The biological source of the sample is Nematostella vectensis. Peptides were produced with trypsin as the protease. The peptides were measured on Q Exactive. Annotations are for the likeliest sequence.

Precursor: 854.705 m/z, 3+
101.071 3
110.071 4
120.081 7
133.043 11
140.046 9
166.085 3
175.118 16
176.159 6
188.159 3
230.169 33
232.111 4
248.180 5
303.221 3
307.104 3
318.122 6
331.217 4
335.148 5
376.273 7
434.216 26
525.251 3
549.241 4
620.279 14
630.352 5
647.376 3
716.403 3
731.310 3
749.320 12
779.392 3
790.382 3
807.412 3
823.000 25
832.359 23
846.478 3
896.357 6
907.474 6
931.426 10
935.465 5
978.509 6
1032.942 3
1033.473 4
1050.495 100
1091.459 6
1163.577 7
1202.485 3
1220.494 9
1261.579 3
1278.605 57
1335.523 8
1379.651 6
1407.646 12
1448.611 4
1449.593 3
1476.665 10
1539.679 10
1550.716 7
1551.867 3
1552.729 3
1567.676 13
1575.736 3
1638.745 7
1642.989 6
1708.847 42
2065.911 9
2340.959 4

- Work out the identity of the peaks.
  175.118: y1
335.148: y2
434.216: y3
549.241: y4
620.279: y5
749.320: y6
896.357: y7
647.376: b4
807.412: b5
935.465: b6
1050.495: b7
1163.577: b8
1278.605: b9
1407.646: b10
1567.676: b11
318.122: y2-NH3
731.310: y6-H2O
832.359: y7-CH4SO
931.426: y8-CH4SO
1091.459: y9-CH4SO
1220.494: y10-CH4SO
1335.523: y11-CH4SO
1448.611: y12-CH4SO
630.352: b4-NH3
790.382: b5-NH3
1033.473: b7-NH3
1261.579: b9-NH3
907.474: a6
1379.651: a10
1539.679: a11
101.071: immonium Q
120.081: immonium F
133.043: immonium C(cam)
230.169: cleaved tag

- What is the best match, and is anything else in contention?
  [+229.1629]-RGGFC[+57.0215]QDIDEC[+57.0215]VM[+15.9949]EADVC[+57.0215]R
Conf.: 99%

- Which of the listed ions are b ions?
  b4, b5, b6, b7, b8, b9, b10 and b11.